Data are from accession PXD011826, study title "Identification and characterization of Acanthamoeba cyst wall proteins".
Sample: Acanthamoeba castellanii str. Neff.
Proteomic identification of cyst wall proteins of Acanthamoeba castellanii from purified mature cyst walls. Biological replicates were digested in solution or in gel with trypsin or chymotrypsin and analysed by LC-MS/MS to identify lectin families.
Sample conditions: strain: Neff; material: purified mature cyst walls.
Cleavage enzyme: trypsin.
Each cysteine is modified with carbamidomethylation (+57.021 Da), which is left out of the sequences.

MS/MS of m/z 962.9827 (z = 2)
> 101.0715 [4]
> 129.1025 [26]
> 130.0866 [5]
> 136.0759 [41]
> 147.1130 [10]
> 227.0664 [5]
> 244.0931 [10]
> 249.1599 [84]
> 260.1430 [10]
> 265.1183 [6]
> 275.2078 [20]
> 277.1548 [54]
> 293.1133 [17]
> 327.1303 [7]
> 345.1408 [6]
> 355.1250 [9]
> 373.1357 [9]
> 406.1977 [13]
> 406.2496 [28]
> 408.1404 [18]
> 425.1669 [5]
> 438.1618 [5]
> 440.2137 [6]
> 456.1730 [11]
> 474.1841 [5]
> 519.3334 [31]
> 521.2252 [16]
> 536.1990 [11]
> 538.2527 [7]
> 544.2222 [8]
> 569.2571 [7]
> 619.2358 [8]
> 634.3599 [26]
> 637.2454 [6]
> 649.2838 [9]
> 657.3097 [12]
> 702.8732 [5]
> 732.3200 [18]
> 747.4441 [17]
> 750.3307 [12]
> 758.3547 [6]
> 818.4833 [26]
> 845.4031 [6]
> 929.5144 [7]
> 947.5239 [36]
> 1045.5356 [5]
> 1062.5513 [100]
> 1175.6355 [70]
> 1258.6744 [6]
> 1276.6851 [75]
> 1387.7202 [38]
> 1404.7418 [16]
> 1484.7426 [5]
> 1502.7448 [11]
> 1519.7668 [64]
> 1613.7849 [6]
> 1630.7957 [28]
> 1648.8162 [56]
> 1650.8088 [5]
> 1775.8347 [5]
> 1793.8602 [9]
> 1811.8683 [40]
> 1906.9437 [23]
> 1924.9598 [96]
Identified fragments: none made
Rank 1: no reliable match